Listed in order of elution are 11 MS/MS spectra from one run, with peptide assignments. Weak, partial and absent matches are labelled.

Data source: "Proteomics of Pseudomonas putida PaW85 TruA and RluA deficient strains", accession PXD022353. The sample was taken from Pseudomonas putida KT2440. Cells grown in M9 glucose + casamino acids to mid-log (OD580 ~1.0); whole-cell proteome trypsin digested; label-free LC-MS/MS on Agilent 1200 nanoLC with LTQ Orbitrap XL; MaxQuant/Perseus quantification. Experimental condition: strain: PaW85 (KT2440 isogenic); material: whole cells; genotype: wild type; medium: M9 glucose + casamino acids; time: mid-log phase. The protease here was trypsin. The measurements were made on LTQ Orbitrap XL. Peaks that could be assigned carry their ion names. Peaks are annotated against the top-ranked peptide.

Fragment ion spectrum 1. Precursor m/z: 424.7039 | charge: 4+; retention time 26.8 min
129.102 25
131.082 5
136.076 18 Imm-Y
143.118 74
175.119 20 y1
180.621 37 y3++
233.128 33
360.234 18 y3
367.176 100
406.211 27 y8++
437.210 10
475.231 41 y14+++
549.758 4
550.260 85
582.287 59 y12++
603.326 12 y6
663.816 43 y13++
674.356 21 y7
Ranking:
#1 GGGTPYGASHHAGADGKR - good, 90%
Error: -0.5 ppm
Explained intensity: 47%
Protein: NAD(P)H dehydrogenase (Quinone) (PP_1644, Q88MC9)

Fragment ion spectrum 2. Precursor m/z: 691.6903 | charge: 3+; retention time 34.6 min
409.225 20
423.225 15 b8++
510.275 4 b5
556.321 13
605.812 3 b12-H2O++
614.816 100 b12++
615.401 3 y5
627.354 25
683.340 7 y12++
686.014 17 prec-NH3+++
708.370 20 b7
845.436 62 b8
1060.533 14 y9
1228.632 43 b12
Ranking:
#1 RGQPAPTHPASQDDKLQAR - good, 90%
Error: -1.0 ppm
Explained intensity: 83%
Protein: Zinc finger/thioredoxin putative domain-containing protein (PP_4819, Q88DK6)

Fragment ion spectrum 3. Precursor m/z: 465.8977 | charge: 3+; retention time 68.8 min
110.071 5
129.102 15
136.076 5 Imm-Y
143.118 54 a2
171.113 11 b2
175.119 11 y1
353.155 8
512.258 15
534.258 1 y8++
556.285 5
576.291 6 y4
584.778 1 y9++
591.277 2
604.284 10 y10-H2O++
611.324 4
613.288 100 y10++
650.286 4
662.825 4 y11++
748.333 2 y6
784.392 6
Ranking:
#1 AVGTYRGDNWTR - firm, 99%
Error: +1.5 ppm
Explained intensity: 76%
Protein: Uncharacterized protein (PP_1246, Q88NG3)

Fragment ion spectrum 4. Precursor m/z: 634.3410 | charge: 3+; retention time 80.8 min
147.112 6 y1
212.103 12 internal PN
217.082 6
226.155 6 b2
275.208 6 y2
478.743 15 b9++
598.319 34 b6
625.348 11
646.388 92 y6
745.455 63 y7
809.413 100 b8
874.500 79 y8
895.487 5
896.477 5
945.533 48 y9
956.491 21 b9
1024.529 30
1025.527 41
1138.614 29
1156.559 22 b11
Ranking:
#1 KPSPTSPNFAEVGQSVKK - firm, 99%
Error: -2.2 ppm
Explained intensity: 80%
Protein: Biotin carboxyl carrier protein of acetyl-CoA carboxylase (accB, Q88QD5)

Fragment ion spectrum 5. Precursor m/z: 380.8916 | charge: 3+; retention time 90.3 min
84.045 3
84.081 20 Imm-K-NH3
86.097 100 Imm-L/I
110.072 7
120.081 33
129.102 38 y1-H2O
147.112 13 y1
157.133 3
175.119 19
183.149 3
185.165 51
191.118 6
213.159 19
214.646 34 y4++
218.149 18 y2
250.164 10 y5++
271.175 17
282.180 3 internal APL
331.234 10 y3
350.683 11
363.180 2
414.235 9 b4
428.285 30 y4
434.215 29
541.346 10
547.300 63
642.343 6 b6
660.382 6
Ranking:
#1 GDKLLDAPLAK - firm, 99%
Error: -1.8 ppm
Explained intensity: 51%
Protein: Porphobilinogen deaminase (hemC, Q88RE5)

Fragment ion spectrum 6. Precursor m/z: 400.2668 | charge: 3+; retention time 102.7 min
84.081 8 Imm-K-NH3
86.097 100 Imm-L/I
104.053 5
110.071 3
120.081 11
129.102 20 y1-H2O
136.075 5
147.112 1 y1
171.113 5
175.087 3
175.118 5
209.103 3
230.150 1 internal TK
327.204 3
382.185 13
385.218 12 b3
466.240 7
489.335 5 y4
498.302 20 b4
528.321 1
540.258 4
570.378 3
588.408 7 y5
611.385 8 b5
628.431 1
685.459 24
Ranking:
#1 RIDIIVLTKK - firm, 99%
Error: -1.9 ppm
Explained intensity: 66%
Protein: Flagellar motor rotation protein (motB, Q88DC3)

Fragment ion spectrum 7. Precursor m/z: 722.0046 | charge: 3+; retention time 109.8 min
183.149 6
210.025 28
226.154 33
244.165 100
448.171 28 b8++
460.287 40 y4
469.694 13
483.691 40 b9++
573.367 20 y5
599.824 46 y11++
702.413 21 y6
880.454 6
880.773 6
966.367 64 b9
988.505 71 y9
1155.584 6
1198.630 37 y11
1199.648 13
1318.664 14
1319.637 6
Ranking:
#1 [Gln->pyro-Glu]-QGKEDC[Carbamidomethyl]HGAPLGNDEIALTR - good, 90%
Error: -4.4 ppm
Explained intensity: 61%
Protein: Transketolase (tktA, Q88D62)

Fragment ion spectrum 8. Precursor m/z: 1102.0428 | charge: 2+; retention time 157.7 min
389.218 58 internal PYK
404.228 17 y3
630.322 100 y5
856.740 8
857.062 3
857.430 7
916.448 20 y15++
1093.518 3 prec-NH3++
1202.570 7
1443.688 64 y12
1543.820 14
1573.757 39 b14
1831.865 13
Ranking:
#1 GVSQPYKPSTWDQVPEWAK - tentative, 60%

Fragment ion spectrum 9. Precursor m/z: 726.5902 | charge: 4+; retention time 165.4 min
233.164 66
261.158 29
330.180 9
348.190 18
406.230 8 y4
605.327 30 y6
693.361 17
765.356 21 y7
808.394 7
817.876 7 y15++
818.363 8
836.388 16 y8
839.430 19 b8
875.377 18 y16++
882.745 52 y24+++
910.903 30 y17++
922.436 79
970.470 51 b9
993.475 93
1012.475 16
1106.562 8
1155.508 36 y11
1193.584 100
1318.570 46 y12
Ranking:
#1 GSIPVRNDMLADMGKYGFDAC[Carbamidomethyl]AQTSAK - good, 90%
Error: -3.3 ppm
Explained intensity: 43%
Protein: Mannose/glucose ABC transporter, glucose-binding periplasmic protein (gtsA, Q88P38)
Apparently also in the isolation window: FLSLANDYLNQR [z=2] - 261.158 = b2, 348.190 = b3, 808.394 = y6, 922.436 = y7, 993.475 = y8, 1106.562 = y9, 1193.584 = y10

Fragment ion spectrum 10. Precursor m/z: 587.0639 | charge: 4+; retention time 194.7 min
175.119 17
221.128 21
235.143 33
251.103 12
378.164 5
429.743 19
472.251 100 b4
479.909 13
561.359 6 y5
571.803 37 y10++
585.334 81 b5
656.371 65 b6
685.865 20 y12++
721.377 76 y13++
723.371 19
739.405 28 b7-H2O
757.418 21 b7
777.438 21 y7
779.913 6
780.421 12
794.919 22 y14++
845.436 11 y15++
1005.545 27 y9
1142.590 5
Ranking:
#1 TRVDIATFAVEHDLTDSLTIK - firm, 99%
Error: -0.4 ppm
Explained intensity: 76%
Protein: Outer membrane ferric siderophore receptor (PP_0861, Q88PI9)

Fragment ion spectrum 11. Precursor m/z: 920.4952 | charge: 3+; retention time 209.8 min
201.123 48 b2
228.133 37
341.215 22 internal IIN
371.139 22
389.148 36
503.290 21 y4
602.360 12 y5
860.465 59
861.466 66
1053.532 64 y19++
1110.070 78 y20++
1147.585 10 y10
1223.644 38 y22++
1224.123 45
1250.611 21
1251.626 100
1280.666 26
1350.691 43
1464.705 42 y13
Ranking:
#1 SIINLINAQSIKGEMSDETIVTLNR - good, 90%
Error: +3.7 ppm
Explained intensity: 43%
Protein: HDOD domain-containing protein (PP_5126, Q88CQ4)